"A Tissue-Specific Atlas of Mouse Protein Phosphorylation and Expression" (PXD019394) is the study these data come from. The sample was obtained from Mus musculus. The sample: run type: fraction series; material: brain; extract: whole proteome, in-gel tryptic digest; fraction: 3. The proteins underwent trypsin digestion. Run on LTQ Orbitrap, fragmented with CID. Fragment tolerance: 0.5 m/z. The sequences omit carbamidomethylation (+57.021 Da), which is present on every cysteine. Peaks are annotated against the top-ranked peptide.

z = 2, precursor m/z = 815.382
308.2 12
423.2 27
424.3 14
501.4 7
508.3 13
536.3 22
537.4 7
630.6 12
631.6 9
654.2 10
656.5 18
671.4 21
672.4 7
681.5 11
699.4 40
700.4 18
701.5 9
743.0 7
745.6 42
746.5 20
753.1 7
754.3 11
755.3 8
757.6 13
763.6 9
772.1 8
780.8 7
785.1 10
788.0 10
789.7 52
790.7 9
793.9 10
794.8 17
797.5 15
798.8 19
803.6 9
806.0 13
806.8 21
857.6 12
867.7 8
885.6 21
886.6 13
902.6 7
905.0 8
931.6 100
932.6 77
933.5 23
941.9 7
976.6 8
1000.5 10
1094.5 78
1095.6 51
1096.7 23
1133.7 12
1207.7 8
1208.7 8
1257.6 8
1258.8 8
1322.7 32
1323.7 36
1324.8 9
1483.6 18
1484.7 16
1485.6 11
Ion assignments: 501.4 (y4); 630.6 (y5); 745.6 (y6); 931.6 (y7); 1094.5 (y8); 1207.7 (y9); 1322.7 (y10); 308.2 (b2); 423.2 (b3); 536.3 (b4); 699.4 (b5); 885.6 (b6); 1000.5 (b7); 1257.6 (b9); 1483.6 (b11); 681.5 (b5-H2O); 508.3 (a4); 671.4 (a5); 806.8 (prec-H2O^2+); 537.4 (b4 M+1); 700.4 (b5 M+1); 746.5 (y6 M+1); 886.6 (b6 M+1); 932.6 (y7 M+1); 1095.6 (y8 M+1); 1484.7 (b11 M+1)
Best candidate: FCDLYWDEQLLK
Confidence: high
Mods: only the fixed ones
Formula: C76H108N16O22S
Share of listed intensity explained: 60%
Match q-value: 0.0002
Precursor neutral mass: 1628.749 Da
Order not fixed by the main ion series: F1-C2